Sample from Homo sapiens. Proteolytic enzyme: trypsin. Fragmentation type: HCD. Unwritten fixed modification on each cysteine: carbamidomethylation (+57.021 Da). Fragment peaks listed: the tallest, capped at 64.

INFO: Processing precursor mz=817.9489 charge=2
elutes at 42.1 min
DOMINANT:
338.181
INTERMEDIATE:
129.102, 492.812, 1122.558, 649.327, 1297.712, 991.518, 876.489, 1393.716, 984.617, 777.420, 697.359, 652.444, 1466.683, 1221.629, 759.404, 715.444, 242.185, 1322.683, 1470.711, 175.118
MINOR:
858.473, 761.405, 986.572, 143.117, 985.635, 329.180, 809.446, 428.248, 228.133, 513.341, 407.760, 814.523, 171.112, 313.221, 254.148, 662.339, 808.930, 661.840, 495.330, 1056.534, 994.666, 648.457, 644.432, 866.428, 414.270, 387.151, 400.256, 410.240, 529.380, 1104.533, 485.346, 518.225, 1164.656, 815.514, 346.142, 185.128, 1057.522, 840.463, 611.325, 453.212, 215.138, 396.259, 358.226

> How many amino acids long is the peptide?
Residues: 14.

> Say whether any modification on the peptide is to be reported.
No, none to report.

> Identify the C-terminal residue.
Arginine (R)

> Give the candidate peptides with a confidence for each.
1. IKATVMDVKPVDYR [0.99]

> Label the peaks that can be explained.
175.118 y1, 338.181 y2, 453.212 y3, 649.327 y5, 777.420 y6, 876.489 y7, 991.518 y8, 1122.558 y9, 1221.629 y10, 1322.683 y11, 661.840 y11 2+, 1393.716 y12, 697.359 y12 2+, 761.405 y13 2+, 242.185 b2, 313.221 b3, 414.270 b4, 513.341 b5, 759.404 b7, 858.473 b8, 986.572 b9, 1297.712 b12, 396.259 b4-H2O, 495.330 b5-H2O, 840.463 b8-H2O, 485.346 a5, 346.142 int. VMD, 400.256 int. KATV, 662.339 y11 2+ isotope

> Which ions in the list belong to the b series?
b2, b3, b4, b5, b7, b8, b9 and b12.

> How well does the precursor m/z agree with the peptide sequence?
The error is -1.8 ppm relative to the theoretical m/z of 817.9504.

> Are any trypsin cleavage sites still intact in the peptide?
1, namely after K2.

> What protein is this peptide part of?
Replication protein A 70 kDa DNA-binding subunit (RPA1, P27694), residues 587 to 600.